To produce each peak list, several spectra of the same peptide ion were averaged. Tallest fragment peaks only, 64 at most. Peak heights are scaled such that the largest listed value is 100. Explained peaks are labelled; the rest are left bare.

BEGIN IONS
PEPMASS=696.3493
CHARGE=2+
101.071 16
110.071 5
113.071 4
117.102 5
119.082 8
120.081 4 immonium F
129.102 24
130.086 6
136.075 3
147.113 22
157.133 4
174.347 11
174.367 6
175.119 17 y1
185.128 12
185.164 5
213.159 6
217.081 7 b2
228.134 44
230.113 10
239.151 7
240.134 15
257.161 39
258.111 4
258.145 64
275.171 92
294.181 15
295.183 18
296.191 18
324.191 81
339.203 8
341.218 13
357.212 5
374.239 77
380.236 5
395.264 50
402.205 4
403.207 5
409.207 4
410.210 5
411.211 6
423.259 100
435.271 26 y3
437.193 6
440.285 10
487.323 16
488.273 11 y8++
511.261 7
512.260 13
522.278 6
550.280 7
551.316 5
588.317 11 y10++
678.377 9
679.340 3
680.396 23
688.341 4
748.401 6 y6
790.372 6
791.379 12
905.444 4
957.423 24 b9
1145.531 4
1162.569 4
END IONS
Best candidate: SEAEARPTN(deam)FIR
Probability correct: 90%
Share of listed intensity explained: 10%
Backbone bonds with an ion: 5 of 11
Protein: Glutamine--tRNA ligase (glnS, P00962)
Protein positions: 2-13
Protein's organism: Escherichia coli
Order taken from the database: S1-E2, A3-E4, A5-R6, P7-N9, F10-I11

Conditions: The sample is from Escherichia coli. Precursors were fragmented using HCD.